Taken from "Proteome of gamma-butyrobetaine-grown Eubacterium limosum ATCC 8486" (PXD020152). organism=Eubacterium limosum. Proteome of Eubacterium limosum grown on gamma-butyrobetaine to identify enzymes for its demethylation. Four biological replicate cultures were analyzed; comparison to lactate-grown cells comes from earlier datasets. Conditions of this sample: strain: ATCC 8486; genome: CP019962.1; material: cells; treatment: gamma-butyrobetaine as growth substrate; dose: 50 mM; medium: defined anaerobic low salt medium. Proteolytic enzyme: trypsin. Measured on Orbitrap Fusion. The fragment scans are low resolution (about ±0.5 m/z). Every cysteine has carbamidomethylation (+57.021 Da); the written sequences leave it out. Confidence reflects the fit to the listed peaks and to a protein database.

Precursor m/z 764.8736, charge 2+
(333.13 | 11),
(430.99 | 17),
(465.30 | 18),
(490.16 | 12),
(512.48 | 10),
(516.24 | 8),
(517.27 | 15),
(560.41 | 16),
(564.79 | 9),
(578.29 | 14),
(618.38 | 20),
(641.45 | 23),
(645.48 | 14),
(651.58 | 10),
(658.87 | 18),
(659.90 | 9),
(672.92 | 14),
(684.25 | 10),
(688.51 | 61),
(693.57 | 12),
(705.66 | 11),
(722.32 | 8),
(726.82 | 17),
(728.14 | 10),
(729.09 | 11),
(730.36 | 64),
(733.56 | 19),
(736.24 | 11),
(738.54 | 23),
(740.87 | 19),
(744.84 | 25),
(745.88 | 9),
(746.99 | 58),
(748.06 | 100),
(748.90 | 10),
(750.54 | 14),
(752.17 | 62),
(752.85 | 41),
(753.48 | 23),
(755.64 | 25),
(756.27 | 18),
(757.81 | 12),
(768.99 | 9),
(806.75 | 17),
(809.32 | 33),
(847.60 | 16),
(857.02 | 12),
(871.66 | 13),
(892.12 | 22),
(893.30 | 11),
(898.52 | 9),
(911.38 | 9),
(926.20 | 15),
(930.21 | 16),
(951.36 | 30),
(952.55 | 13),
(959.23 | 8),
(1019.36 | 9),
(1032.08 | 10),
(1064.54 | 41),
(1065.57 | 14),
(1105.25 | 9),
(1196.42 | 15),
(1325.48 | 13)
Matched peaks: y3 333.13 | b4 465.30 | y5 517.27 | b5 578.29 | y6 618.38 | b8 911.38 | y9 951.36 | y9 13C 952.55 | y10 1064.54 | b11 1196.42 | b12 1325.48
Candidate peptides:
1. FDAMLDAFTALEGK - 99%
Theoretical neutral mass: 1527.7279 Da
Intensity explained: 16%
Bonds covered: 6 of 13
Protein: Basic amino acid ABC transporter substrate-binding protein (B2M23_17540, A0AAC9W4E4)
Location: 174-187
Organism: Eubacterium limosum
Measured neutral mass: 1527.733 Da